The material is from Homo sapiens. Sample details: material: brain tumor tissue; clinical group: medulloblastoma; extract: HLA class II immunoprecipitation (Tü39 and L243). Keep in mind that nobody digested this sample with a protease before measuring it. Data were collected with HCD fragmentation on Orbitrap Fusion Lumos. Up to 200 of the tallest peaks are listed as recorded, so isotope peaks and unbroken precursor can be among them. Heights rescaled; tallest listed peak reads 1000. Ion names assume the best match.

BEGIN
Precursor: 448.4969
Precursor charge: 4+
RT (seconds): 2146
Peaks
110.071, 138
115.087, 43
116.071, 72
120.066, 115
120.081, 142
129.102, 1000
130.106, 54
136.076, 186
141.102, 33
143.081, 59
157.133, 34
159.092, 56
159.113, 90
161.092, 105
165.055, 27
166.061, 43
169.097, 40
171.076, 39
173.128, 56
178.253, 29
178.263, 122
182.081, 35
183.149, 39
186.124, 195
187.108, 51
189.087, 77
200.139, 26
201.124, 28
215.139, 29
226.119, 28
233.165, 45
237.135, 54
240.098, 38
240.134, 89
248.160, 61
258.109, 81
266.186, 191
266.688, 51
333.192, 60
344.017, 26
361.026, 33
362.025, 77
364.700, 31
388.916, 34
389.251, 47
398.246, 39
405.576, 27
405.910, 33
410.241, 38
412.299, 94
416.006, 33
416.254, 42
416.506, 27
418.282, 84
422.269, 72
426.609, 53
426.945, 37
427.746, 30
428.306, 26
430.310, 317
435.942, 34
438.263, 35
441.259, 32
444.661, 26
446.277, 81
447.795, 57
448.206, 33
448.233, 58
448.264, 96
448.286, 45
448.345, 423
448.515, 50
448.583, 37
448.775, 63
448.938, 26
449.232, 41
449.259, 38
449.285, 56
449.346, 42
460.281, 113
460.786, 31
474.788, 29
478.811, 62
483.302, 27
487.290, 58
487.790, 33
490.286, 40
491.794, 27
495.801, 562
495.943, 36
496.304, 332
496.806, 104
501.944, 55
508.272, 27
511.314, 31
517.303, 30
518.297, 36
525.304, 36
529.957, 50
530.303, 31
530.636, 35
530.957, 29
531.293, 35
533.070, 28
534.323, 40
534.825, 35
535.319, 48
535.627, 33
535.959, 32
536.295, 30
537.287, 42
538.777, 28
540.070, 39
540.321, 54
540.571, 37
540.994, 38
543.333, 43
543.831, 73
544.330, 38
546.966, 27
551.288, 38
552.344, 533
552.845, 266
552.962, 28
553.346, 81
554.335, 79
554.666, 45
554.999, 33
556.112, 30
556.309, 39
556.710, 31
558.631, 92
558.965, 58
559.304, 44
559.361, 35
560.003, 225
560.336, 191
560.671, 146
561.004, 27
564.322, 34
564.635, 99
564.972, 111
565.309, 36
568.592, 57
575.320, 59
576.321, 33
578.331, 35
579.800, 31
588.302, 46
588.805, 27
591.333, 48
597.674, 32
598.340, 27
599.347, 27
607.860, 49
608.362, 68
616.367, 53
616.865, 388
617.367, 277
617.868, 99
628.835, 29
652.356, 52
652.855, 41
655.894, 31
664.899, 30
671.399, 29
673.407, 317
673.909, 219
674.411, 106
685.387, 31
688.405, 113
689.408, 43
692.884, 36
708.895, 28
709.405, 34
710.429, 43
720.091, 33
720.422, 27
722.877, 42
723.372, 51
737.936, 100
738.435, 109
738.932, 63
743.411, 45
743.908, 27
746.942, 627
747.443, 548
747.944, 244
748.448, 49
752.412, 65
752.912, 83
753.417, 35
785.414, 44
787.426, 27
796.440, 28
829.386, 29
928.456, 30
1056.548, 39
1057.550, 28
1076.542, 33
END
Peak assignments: y1 +T (120.07), y2 +K (248.16), y4 +LE (490.29), y5 +T (591.33), y6 2+ +H (364.70), y7 +G (785.41), y9 +YQ (1076.54), y10 2+ +V (588.30), y11 2+ +K (652.36), y12 2+ +L (708.90), y13 2+ +S (752.41), y13 3+ (501.94), y14 3+ +T (535.63), y15 3+ +S (564.64), b2 +VS (187.11), b6 (616.37), y2-NH3 2+ (116.07), y4-NH3 2+ (237.14), y13-H2O 2+ (743.41), b2-H2O (169.10), a2 (159.11), imm. H (110.07), imm. Y (136.08), y14 3+ isotope (535.96), y14 3+ 2nd isotope (536.30), y15 3+ isotope (564.97), y15 3+ 2nd isotope (565.31), y10 2+ isotope (588.81), y11 2+ isotope (652.86), y13-H2O 2+ isotope (743.91), y13 2+ isotope (752.91), y13 2+ 2nd isotope (753.42)
Best candidate: VSTSLKVYQGHTLEKT
ID confidence: 90%
Chemical formula: C79H131N21O26; Theoretical neutral mass: 1789.9574 Da; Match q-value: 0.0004; Species: Homo sapiens; Measured neutral mass: 1789.958 Da; Residues the ladder does not order: Y8-Q9, L13-E14